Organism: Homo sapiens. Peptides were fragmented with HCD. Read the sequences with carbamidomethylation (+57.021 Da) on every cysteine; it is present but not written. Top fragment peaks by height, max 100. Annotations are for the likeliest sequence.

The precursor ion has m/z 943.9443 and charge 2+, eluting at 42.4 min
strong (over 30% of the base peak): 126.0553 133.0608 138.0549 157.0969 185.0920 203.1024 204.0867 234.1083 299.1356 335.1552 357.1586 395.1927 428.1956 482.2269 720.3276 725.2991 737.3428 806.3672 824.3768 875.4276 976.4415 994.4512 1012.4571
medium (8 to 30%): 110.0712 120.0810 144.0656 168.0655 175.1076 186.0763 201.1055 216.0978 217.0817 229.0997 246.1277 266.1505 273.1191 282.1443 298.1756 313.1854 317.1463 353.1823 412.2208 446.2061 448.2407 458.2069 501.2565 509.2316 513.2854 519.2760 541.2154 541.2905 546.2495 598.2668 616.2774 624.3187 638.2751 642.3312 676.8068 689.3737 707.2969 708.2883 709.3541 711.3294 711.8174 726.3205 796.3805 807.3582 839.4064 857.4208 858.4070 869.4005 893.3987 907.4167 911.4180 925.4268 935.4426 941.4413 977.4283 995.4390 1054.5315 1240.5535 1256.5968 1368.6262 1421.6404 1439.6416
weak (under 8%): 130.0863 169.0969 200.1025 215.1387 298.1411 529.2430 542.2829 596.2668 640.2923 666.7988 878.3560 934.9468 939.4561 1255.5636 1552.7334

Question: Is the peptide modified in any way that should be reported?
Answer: No, nothing to report.

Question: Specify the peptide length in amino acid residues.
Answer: A total of 18 residues.

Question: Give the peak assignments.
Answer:
mz,ion
133.0608,y1
157.0969,a2
169.0969,int. PA
175.1076,int. TT-CO
185.0920,b2
200.1025,int. QA
201.1055,int. PM-CO
203.1024,int. TT
215.1387,int. LT
216.0978,y2-H2O
217.0817,y2-NH3
229.0997,int. PM
234.1083,y2
266.1505,int. PPA
282.1443,b3
298.1411,int. PAE
313.1854,int. QAL
317.1463,y3-H2O
335.1552,y3
353.1823,b4
357.1586,int. PMQ
395.1927,int. PPAE
428.1956,int. PMQA
448.2407,y4
458.2069,int. TPMQ
482.2269,b5
509.2316,int. PPAEN
519.2760,y5
596.2668,b6
638.2751,int. PPAENE
640.2923,int. PAENEV
642.3312,int. PMQALT
707.2969,b7-H2O
708.2883,b7-NH3
796.3805,a8
806.3672,b8-H2O
807.3582,b8-NH3
824.3768,b8
857.4208,y8-H2O
858.4070,y8-NH3
875.4276,y8
893.3987,b9-H2O
911.4180,b9
934.9468,p-H2O++
935.4426,p-H2O++ isotope
994.4512,b10-H2O
995.4390,b10-NH3
1012.4571,b10
1240.5535,b12
1421.6404,b14-H2O
1439.6416,b14
1552.7334,b15

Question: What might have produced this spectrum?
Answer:
* SPPAENEVSTPMQALTTN 99%

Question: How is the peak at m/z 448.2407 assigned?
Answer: For m/z 448.2407, the assignment is y4: the last 4 residues (LTTN), charge 1+.

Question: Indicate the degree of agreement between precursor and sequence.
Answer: The theoretical value, m/z 943.9437, yields a relative error of +0.7 ppm.